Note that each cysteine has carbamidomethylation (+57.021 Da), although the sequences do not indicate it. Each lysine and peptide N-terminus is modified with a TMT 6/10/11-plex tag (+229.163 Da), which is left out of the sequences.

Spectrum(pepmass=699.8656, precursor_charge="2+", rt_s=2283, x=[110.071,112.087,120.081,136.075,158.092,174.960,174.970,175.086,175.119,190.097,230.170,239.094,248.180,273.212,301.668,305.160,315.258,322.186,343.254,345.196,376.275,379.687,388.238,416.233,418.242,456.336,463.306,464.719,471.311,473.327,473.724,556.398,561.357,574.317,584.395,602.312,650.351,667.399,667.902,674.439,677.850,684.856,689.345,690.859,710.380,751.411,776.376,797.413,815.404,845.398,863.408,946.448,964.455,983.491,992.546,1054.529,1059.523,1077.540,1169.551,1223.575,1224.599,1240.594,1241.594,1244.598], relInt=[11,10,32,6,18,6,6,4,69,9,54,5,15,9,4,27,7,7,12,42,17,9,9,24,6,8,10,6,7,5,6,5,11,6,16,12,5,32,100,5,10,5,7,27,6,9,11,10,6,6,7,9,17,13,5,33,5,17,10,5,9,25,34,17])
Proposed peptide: DAWSSSTLFR
P(correct): 99%
Calculated mass: 1397.7142 Da | Error: +1.7 ppm | Explained intensity: 52% | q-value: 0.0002 | Source protein: Periplasmic [NiFe] hydrogenase large subunit (DQK91_07035, A0A6P1ZIP9) | Neutral mass: 1397.717 Da | Order not shown by the fragments: none
Peak identities:
175.119,y1
322.186,y2
710.380,y6
797.413,y7
983.491,y8
1054.529,y9
345.196,b1
416.233,b2
602.312,b3
689.345,b4
776.376,b5
863.408,b6
964.455,b7
1077.540,b8
1224.599,b9
158.092,y1-NH3
305.160,y2-NH3
418.242,y3-NH3
845.398,b6-H2O
946.448,b7-H2O
1059.523,b8-H2O
388.238,a2
574.317,a3
690.859,prec-H2O^2
112.087,R-NH3 immonium
120.081,F immonium
230.170,cleaved tag

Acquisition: The sample under study is from Oceanidesulfovibrio marinus. Experimental condition: run type: fraction series; strain: CS1; material: cells. Protease: trypsin. Mass spectrometer: Q Exactive Plus. Fragmentation method: HCD.